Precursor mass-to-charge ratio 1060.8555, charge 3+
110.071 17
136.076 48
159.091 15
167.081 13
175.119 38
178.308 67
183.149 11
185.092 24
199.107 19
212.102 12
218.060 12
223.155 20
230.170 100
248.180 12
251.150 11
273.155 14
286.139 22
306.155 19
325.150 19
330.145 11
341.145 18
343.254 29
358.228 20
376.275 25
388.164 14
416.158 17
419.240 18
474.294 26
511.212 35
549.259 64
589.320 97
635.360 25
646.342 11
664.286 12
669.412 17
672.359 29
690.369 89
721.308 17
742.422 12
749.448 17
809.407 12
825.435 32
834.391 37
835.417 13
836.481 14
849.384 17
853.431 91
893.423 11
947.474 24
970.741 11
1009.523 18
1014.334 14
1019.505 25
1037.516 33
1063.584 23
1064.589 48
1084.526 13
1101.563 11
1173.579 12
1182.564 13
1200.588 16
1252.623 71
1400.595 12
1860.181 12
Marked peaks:
175.119,y_1 +R
549.259,y_4 +MWG
664.286,y_5 +D
721.308,y_6 +G
834.391,y_7 +L
947.474,y_8 +L
1084.526,y_9 +H
1252.623,y_11 +PA
343.254,b_1 +[TMT6plex]-L
474.294,b_2 +M
589.320,b_3 +D
690.369,b_4 +T
853.431,b_5 +Y
1037.516,b_7 +PS
1200.588,b_8 +Y
672.359,b_4-H2O
835.417,b_5-H2O
1019.505,b_7-H2O
1182.564,b_8-H2O
825.435,a_5
1009.523,a_7
167.081,internal PS-H2O
185.092,internal PS
199.107,internal PT
218.060,internal GC[Carbamidomethyl]
223.155,internal HL-CO
251.150,internal HL
286.139,internal SPT
306.155,internal PAH
416.158,internal PTGC[Carbamidomethyl]
419.240,internal LPAH
110.071,imm. H
136.076,imm. Y
159.091,imm. W
230.170,tag ion
First choice: [TMT6plex]-LMDTYPSYISPTGC[Carbamidomethyl]LPAHLLGDMWGR
Reliability: 99%
Runners-up: none found
Modified residues: a TMT 6/10/11-plex tag on the N-terminus and carbamidomethylation on C14; Molecular formula: C140[13C]4H219N34[15N]O40S3; Calculated monoisotopic mass: 3179.5445 Da; Explained intensity: 68%; Backbone bonds with an ion: 15 of 25; Protein: Angiotensin-converting enzyme 2 (Ace2, Q8R0I0); Neutral mass: 3179.545 Da

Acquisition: The origin of the sample is Mus musculus. Experimental condition: material: jejunal tissue. The sample was digested using trypsin. MS/MS on Orbitrap Fusion Lumos, fragmentation by HCD.